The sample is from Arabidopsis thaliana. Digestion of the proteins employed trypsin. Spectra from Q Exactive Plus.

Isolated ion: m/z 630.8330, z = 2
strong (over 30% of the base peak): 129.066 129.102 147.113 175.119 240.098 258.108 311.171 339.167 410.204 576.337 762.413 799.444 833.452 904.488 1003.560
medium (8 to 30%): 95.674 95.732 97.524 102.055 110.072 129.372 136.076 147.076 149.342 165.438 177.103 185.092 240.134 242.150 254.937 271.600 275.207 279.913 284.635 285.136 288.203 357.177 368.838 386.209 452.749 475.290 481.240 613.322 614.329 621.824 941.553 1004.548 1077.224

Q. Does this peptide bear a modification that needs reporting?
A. No modifications to list.

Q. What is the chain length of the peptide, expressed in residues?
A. The peptide is 11 residues long.

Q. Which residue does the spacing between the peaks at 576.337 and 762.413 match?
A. The gap equals 186.076 and corresponds to tryptophan (W), which has a residue mass of 186.079.

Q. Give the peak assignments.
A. a_1 (102.055); y_1-H2O (129.102); y_1 (147.113); b_2-H2O (240.098); VAA internal (242.150); b_2 (258.108); y_2 (275.207); b_3-H2O (339.167); b_3 (357.177); b_4-H2O (410.204); y_8(2+) (452.749); y_4 (475.290); b_5-H2O (481.240); y_5 (576.337); parent-H2O(2+) (621.824); y_6 (762.413); y_7 (833.452); y_8 (904.488); y_9 (1003.560)

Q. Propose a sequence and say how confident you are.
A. EQVAAWTAEKK, probability 0.99

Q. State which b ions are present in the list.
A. b2 and b3.

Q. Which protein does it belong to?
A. Ubiquitin carboxyl-terminal hydrolase 14 (UBP14, Q8L6Y1), residues 145 to 155; the same sequence is also encoded elsewhere (other genes: 3).

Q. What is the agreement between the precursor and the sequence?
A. That is an error of +0.4 ppm, since the calculated m/z is 630.8328.

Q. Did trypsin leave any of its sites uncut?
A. Missed cleavages: 1; C-terminal to K10.